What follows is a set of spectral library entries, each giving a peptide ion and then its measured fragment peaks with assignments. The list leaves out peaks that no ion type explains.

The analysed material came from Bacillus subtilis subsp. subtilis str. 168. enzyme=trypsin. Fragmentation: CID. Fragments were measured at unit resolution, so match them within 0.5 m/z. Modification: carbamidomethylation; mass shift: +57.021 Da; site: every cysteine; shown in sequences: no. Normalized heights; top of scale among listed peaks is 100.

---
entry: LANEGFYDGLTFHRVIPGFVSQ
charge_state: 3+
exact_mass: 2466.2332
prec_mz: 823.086
Mz: [1177.97, 1161.49, 1152.52, 1142.38, 1117.96, 1085.52, 1068.40, 1020.84, 992.04, 917.84, 779.28, 774.73, 635.48, 634.41, 428.23]
relInt: [9, 48, 9, 50, 100, 17, 23, 49, 11, 70, 9, 9, 10, 33, 5]
label: ["y21(2+)", "b21(2+)", "b21-H2O(2+) or b21-NH3(2+)", "y20(2+)", "b20(2+)", "y19(2+)", "b19(2+)", "y18(2+)", "y17(2+)", "b16(2+)", "y14(2+)", "b21(3+)", "y6 isotope", "y6", "b4"]
Assignment confidence: 0.99

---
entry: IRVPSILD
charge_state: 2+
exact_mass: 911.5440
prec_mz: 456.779
Mz: [779.57, 666.45, 643.44, 544.22, 438.32, 390.25, 369.25, 247.11]
relInt: [18, 64, 3, 5, 9, 100, 5, 12]
label: ["b7", "b6", "y6", "y5", "a4", "b7(2+)", "b3", "y2"]
Assignment confidence: 0.99

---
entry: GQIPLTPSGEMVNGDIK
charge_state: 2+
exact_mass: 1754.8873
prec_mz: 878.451
Mz: [1458.97, 1457.87, 1248.75, 1247.68, 1147.69, 1146.67, 786.09, 729.54, 720.58, 624.37, 611.52, 610.45, 592.42, 582.40, 546.45, 299.18]
relInt: [11, 28, 2, 13, 8, 50, 17, 100, 17, 2, 2, 14, 4, 3, 2, 3]
label: ["y14 isotope", "y14", "y12 isotope", "y12", "y11 isotope", "y11", "y15(2+)", "y14(2+)", "y14-H2O(2+)", "y12(2+)", "b6 isotope", "b6", "b6-H2O", "a6", "y5", "b3"]
Assignment confidence: 0.99